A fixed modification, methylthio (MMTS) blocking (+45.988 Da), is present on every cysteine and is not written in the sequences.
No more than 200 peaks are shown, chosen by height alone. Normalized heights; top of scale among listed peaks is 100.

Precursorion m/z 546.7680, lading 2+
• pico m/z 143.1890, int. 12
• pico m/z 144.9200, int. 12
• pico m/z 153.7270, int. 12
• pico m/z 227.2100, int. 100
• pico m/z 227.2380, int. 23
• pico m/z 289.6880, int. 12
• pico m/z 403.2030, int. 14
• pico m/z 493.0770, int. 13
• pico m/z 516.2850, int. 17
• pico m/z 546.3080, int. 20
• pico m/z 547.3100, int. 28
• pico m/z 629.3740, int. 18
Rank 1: CSNILLNNR
Certainty: high, 90%
Modified residues: only the fixed ones
Error: -0.1 ppm
Intensity explained: 17%
Bonds covered: 3 of 8
Species: Homo sapiens
Observed mass: 1091.521 Da
Residues whose order the peaks leave open: C1-I4, N7-R9
Ions assigned: [(403.2030, "y3"), (516.2850, "y4"), (629.3740, "y5")]

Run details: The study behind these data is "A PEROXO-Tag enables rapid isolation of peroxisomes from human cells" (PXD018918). Taxon: Homo sapiens. Conditions of this sample: strain: HEK293T; material: whole-cell lysate; extract: none (whole-cell digest); pool: Control-PEROXO and HA-PEROXO cells combined, high pH fractionated. The digest was prepared with trypsin. Instrument = Q Exactive HF-X.